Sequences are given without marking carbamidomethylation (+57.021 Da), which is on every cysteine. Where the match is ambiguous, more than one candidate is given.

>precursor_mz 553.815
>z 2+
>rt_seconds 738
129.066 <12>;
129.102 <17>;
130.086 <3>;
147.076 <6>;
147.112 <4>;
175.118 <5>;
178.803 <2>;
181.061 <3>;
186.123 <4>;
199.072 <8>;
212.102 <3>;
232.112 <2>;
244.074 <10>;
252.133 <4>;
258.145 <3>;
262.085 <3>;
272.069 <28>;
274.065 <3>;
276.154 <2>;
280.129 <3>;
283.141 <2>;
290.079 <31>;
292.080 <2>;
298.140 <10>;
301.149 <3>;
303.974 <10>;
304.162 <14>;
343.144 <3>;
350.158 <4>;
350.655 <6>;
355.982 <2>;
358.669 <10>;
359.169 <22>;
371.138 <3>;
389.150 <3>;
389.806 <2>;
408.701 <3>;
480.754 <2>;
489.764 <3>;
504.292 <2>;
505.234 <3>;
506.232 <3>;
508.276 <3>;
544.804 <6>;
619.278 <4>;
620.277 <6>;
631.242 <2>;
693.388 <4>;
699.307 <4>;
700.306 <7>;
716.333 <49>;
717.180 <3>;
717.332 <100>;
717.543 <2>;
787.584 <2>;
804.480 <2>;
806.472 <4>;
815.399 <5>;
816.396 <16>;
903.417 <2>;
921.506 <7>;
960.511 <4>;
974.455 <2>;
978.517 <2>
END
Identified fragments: 129.102 y1-18, 298.140 y2, 921.506 y8, 544.804 p-18^2, 186.123 b2, 960.511 b9, 147.112 y1, 806.472 y7, 693.388 y6, 301.149 b3, 280.129 y2-18, 130.086 y1-17, 508.276 y4, 480.754 b9^2, 283.141 b3-18
Peptide: GKDIGKPIEK with a sodium ion in place of a proton (+21.982 Da) (unlocalised) (uncertain)
Observed mass: 1105.615 Da

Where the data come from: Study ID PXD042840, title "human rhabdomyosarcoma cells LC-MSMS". The sample derives from Homo sapiens. Conditions of this sample: run type: blank. Digested with trypsin. MS instrument: Q Exactive HF | fragmentation: HCD.